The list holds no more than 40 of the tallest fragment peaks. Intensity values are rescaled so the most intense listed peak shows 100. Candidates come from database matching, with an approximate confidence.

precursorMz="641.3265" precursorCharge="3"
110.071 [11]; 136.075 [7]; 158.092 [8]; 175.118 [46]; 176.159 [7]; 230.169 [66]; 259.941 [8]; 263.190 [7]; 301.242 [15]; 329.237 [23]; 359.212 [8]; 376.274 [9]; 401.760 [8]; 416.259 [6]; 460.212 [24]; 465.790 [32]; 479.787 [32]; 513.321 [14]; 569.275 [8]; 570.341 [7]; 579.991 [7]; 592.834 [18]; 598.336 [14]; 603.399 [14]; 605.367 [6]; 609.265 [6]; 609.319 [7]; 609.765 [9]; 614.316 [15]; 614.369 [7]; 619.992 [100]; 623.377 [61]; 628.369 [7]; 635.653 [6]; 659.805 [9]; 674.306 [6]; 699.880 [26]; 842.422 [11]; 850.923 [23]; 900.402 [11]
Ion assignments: 175.118 -> y(1) +R, 359.212 -> b(1) +(tmt)-E, 479.787 -> b(4)^2 +K(tmt)NQ, 592.834 -> b(6)^2 +PE, 699.880 -> b(8)^2 +VD, 158.092 -> y(1)-NH3, 460.212 -> y(4)-CH4SO, 674.306 -> y(6)-CH4SO, 900.402 -> y(8)-CH4SO, 619.992 -> parent-CH4SO^3, 635.653 -> parent-NH3^3, 230.169 -> cleaved tag
Proposed peptides:
1) (tmt)-EK(tmt)NQPEVDM(ox)SDR (0.90)
Modifications: a TMT 6/10/11-plex tag on the N-terminus, a TMT 6/10/11-plex tag on K2 and oxidation on M9 | Molecular formula: C73[13C]8H134N20[15N]2O29S | Monoisotopic mass: 1920.9617 Da | Precursor error: -2.1 ppm | Cleavages seen: 5 of 11 | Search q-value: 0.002 | Source protein: Ras suppressor protein 1 (Rsu1, Q01730) | Protein positions: 14-25 | Protein's organism: Mus musculus | Residues whose order the peaks leave open: K2-Q4, P5-E6, V7-D8, M9-D11

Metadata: Taxon: Mus musculus. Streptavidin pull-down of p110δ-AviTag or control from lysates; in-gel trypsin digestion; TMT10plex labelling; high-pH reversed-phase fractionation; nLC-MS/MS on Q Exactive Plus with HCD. Sample details: material: CD4+ T cell blasts; extract: streptavidin affinity purification; mixed: p110δ-AviTag vs control pull-down, unstimulated vs TCR-stimulated. Protein cleavage by trypsin. Acquisition: HCD on Q Exactive Plus.